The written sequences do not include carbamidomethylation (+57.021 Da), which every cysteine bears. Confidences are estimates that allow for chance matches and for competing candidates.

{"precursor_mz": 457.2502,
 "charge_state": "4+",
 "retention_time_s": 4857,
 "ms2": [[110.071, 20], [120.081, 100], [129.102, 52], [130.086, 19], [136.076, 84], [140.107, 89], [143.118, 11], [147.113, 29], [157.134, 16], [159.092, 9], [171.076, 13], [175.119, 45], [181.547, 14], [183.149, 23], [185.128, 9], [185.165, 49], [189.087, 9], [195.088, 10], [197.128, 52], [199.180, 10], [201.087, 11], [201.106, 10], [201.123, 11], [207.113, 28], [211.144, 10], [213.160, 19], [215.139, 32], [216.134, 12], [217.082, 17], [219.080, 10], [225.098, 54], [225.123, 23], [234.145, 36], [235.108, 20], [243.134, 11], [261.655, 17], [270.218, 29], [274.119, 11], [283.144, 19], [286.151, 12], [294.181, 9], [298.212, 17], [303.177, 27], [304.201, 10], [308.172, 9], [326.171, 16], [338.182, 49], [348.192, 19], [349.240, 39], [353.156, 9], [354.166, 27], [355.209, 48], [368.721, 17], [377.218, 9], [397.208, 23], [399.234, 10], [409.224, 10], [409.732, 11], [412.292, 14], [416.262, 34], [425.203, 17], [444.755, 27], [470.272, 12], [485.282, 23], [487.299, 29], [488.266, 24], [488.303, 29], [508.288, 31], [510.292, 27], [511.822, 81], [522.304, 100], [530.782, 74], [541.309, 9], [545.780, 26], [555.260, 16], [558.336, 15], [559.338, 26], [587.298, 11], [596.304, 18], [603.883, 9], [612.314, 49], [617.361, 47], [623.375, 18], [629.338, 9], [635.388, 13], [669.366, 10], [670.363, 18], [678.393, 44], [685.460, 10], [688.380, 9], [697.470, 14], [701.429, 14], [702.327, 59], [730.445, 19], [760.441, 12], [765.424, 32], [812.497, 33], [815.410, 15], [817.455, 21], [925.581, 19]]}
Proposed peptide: SHLK[+56.0262]ITDSAGHILYSK (fairly high)
Theoretical neutral mass: 1824.9734 Da | Error: -0.9 ppm | Intensity explained: 29% | Precursor neutral mass: 1824.972 Da
Labelled peaks: 147.113 y1 | 234.145 y2 | 397.208 y3 | 510.292 y4 | 623.375 y5 | 760.441 y6 | 817.455 y7 | 444.755 y8++ | 488.266 y9++ | 545.780 y10++ | 596.304 y11++ | 225.098 b2 | 338.182 b3 | 522.304 b4 | 261.655 b4++ | 635.388 b5 | 368.721 b6++ | 129.102 y1-H2O | 130.086 y1-NH3 | 216.134 y2-H2O | 587.298 y11-H2O++ | 308.172 int GHI | 353.156 int SAGH | 110.071 immonium H | 136.076 immonium Y

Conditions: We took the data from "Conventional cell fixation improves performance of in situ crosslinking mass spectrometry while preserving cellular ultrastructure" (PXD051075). The study's record names Escherichia coli and Homo sapiens. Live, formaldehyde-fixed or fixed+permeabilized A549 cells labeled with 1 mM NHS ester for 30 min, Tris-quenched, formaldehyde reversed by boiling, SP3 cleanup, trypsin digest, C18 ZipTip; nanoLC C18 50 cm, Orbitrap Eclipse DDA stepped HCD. Sample details: strain: A549; material: cells; treatment: 4% formaldehyde fixation; dose: 1 mM labeling reagent; time: 30 min labeling; medium: Ham's F-12K with 10% FBS. Cleaved with trypsin. The fragmentation method was HCD, and the measurements were made on Orbitrap Eclipse.